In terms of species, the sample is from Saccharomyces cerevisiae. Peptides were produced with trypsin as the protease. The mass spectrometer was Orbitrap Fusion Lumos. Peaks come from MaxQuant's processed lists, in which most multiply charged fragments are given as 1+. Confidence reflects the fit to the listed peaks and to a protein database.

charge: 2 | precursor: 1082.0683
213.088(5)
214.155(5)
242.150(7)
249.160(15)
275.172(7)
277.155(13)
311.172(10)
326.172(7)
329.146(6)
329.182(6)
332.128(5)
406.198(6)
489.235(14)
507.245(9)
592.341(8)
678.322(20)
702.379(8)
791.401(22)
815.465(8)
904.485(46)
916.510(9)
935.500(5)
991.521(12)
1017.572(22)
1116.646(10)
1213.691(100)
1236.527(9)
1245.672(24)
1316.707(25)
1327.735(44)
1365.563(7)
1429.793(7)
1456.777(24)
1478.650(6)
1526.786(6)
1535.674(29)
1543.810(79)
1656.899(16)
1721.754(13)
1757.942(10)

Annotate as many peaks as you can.
678.322: y6
791.401: y7
904.485: y8
1017.572: y9
1116.646: y10
1213.691: y11
1327.735: y12
1456.777: y13
1543.810: y14
1656.899: y15
1757.942: y16
277.155: b2
406.198: b3
507.245: b4
1526.786: y14-17
489.235: b4-18
249.160: a2
214.155: LQ-28 internal
242.150: LQ internal
311.172: NPV internal

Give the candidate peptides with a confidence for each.
YLETISENPVILLQNSSSR, probability 99%

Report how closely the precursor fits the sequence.
Computed m/z 1082.0682, giving +0.1 ppm error.

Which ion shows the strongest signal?
You are looking at y11 at m/z 1213.691, which corresponds to the last 11 residues (PVILLQNSSSR), charge 1+.